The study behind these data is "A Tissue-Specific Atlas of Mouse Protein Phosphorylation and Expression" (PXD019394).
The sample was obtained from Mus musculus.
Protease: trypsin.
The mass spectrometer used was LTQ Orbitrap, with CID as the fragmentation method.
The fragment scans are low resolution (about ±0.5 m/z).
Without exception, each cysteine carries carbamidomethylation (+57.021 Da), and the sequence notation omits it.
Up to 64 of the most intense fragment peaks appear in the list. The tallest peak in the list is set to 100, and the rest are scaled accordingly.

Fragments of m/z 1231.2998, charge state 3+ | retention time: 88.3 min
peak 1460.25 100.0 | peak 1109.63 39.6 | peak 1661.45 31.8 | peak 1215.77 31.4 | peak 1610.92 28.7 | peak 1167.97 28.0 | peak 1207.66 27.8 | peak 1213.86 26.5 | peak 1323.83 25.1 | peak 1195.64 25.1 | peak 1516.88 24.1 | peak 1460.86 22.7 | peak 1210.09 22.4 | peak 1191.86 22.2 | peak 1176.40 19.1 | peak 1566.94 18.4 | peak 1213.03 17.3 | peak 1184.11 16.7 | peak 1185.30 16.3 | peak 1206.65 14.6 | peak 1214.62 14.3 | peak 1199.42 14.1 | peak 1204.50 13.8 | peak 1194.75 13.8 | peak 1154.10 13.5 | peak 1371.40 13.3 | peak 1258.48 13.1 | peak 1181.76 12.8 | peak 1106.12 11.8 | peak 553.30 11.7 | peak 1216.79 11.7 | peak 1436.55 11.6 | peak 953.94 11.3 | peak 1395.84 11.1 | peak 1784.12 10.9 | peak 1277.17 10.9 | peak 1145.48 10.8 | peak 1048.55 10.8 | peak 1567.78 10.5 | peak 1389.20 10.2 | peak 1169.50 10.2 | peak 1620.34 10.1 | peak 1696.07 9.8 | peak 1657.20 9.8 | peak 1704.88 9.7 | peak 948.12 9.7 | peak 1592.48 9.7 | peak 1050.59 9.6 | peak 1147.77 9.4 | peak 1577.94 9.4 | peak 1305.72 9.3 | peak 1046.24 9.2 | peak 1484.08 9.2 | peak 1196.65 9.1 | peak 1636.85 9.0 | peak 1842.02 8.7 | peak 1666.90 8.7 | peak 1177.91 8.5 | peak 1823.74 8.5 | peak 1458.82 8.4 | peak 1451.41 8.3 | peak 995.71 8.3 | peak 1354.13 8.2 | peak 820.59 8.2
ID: LSGLTSTLPDTVLSHLFSQEELVN[Deamidated]NTELVQSYR
Certainty: 75%
Lower-ranked matches: LSGLTSTLPDTVLSHLFSQEELVNN[Deamidated]TELVQSYR (prob. 10%)
The peaks do not settle the modification site.
Protein match: Protein NDRG4 (Ndrg4, Q8BTG7)
Position in protein: 154-186
Taxon: Mus musculus
Identified fragments, taking the likeliest candidate:
553.30 y_4
995.71 y_8
1109.63 y_9
1154.10 y_19++
1176.40 b_22-H2O++
1206.65 y_10-H2O
1207.66 y_10-NH3
1305.72 y_11-H2O
1323.83 y_11
1354.13 y_23++
1436.55 y_12
1460.25 y_25++
1516.88 y_26++
1610.92 y_28++
1661.45 y_29++